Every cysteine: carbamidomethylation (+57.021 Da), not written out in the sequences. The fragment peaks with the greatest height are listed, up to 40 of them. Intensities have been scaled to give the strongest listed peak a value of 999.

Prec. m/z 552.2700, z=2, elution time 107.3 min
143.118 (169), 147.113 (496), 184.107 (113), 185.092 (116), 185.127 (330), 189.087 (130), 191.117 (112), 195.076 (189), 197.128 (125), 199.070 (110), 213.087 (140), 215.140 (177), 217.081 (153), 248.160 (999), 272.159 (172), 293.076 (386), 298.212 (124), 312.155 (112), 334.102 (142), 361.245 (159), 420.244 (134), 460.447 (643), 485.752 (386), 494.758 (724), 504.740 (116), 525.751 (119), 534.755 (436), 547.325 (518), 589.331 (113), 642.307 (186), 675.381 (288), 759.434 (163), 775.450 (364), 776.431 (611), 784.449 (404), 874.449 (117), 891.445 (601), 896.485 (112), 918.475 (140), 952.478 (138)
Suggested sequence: N(+0.98)PDTQWITK [99%]
Chemical formula: C49H74N12O17 | Monoisotopic mass: 1102.5295 Da | Share of listed intensity explained: 55% | Source protein: Large ribosomal subunit protein eL15 (RPL15, P61313) | Position in protein: 145-153 | Species: Homo sapiens | Observed mass: 1102.525 Da
Ions assigned:
y1 147.113
y2 248.160
y3 361.245
y4 547.325
y5 675.381
y6 776.431
y7 891.445
y8++ 494.758
b2 213.087
y8-H2O++ 485.752
b2-H2O 195.076
a2 185.092
int. DT-CO 189.087
int. IT-H2O 197.128
int. DT-H2O 199.070
int. IT 215.140
int. DT 217.081

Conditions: Source species: Homo sapiens. Recorded for this sample: strain: U2OS; material: whole cell lysate; method: SILAC (light vs heavy arginine), Q Exactive Top10 DDA. Digestion of the proteins employed trypsin. Fragment ions were generated by HCD.